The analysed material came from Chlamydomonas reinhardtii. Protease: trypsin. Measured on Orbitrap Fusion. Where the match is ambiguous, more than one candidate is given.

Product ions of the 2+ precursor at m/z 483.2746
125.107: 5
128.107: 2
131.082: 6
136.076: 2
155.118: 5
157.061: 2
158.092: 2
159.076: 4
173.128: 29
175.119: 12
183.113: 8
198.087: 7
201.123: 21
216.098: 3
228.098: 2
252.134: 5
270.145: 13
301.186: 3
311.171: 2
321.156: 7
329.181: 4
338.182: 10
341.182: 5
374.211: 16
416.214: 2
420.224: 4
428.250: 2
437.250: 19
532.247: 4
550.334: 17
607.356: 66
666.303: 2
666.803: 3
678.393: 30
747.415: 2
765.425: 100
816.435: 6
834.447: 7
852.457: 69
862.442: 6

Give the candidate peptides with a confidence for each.
LSSAGLVYR, 0.99

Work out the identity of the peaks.
SA-CO internal 131.082
Imm-Y 136.076
y1-NH3 158.092
SA internal 159.076
a2 173.128
y1 175.119
b2-H2O 183.113
SAG-H2O internal 198.087
b2 201.123
SAG internal 216.098
b3-H2O 270.145
y2-NH3 321.156
SAGL internal 329.181
y2 338.182
b4-H2O 341.182
y7-H2O^2 374.211
b5 416.214
y3-NH3 420.224
y3 437.250
y4 550.334
y5 607.356
y6 678.393
y7-H2O 747.415
y7 765.425
y8-H2O 834.447
y8 852.457